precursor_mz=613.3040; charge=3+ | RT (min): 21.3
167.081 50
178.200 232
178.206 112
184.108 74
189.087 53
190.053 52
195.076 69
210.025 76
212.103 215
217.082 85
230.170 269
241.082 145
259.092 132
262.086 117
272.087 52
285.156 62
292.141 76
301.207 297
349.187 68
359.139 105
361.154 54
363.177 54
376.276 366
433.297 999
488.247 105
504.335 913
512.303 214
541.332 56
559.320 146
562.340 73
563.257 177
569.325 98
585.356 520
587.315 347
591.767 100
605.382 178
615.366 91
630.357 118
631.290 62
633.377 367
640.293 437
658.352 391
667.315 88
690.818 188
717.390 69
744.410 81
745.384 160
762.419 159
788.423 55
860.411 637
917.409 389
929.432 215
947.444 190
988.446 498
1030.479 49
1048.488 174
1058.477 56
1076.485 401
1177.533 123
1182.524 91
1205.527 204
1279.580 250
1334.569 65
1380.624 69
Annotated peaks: 189.087 a2+; 217.082 b2+; 230.170 whole tag; 376.276 y1+; 488.247 y6-NH3++; 504.335 y2+; 615.366 y3-H2O+; 633.377 y3+; 744.410 y4-H2O+; 762.419 y4+; 860.411 y13-NH3++; 1048.488 a10+; 1058.477 b10-H2O+; 1076.485 b10+; 1177.533 a11+; 1205.527 b11+; 1334.569 b12+
Peptide candidates:
1. TDVARDSTETEEQK(+229.16) | likely, 75%
2. TDVARDSTTEEEQK(+229.16) | long shot, 5%
Observed mass: 1836.890 Da

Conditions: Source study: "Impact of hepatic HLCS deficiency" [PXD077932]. The biological material was derived from Mus musculus. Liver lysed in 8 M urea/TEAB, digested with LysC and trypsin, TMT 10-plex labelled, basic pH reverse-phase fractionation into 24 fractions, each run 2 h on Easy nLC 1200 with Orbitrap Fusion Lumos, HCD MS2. Conditions of this sample: run type: fraction series; material: liver; genotype: Hlcs floxed; time: 24 h fasted; tmt mix: eGFP-injected control and iCre-injected Hlcs liver knockout; fraction: 8. Digestion of the proteins employed trypsin. The instrument in this experiment was Orbitrap Fusion Lumos; ions were fragmented by HCD.